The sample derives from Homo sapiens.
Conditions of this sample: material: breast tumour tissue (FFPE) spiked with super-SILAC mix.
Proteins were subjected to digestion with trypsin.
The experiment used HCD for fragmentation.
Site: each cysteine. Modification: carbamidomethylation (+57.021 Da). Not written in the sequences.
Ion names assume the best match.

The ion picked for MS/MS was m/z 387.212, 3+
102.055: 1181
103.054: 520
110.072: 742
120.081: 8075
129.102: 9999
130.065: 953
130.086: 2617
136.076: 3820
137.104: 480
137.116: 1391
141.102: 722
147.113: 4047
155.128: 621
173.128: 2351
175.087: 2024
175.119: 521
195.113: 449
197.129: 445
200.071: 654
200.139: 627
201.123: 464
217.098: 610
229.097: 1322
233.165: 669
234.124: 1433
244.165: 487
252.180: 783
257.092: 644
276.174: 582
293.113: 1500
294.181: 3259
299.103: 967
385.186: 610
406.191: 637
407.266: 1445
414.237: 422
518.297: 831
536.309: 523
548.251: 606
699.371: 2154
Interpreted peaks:
mz,ion
147.113,y1
294.181,y2
407.266,y3
536.309,y4
699.371,y5
414.237,y6 2+
129.102,y1-H2O
130.086,y1-NH3
518.297,y4-H2O
234.124,a2
200.139,internal-AK
293.113,internal-YE
102.055,imm E
120.081,imm F
136.076,imm Y
Rank 1: NFAKYELFK [high]
PTMs: none
Explained intensity: 67%
Bond coverage: 6 of 8
Measured neutral mass: 1158.614 Da
Order not fixed by the main ion series: N1-A3